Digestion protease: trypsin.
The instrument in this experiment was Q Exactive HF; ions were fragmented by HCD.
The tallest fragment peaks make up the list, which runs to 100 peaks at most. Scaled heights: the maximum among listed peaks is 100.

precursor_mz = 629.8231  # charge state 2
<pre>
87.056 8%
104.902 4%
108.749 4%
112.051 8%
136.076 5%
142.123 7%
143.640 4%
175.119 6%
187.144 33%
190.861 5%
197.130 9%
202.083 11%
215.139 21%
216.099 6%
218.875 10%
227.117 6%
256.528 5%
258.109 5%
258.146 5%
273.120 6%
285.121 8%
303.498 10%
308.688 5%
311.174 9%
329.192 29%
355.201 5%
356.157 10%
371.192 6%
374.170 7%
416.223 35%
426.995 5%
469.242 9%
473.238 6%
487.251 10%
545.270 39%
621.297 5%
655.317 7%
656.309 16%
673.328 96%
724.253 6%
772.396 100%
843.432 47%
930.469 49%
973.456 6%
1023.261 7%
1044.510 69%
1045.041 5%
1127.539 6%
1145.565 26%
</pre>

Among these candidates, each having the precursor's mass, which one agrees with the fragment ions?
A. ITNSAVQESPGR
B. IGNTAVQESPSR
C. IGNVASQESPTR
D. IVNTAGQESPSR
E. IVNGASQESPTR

ITNSAVQESPGR, option A. A count of matched b and y ions gives 12 for A, 2 for B, 2 for C, 2 for D and 2 for E.

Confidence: almost certain, 99%
Marked peaks:
m/z 87.056: immonium N
m/z 175.119: y1
m/z 187.144: a2
m/z 197.130: b2-H2O
m/z 202.083: int NS
m/z 215.139: b2
m/z 216.099: int TN
m/z 258.109: int QE
m/z 258.146: int SAV
m/z 273.120: int NSA
m/z 311.174: b3-H2O
m/z 329.192: y3
m/z 374.170: int TNSA
m/z 416.223: y4
m/z 469.242: b5-H2O
m/z 487.251: b5
m/z 545.270: y5
m/z 655.317: y6-H2O
m/z 656.309: y6-NH3
m/z 673.328: y6
m/z 772.396: y7
m/z 843.432: b8
m/z 930.469: b9
m/z 1044.510: y10
m/z 1127.539: y11-H2O
m/z 1145.565: y11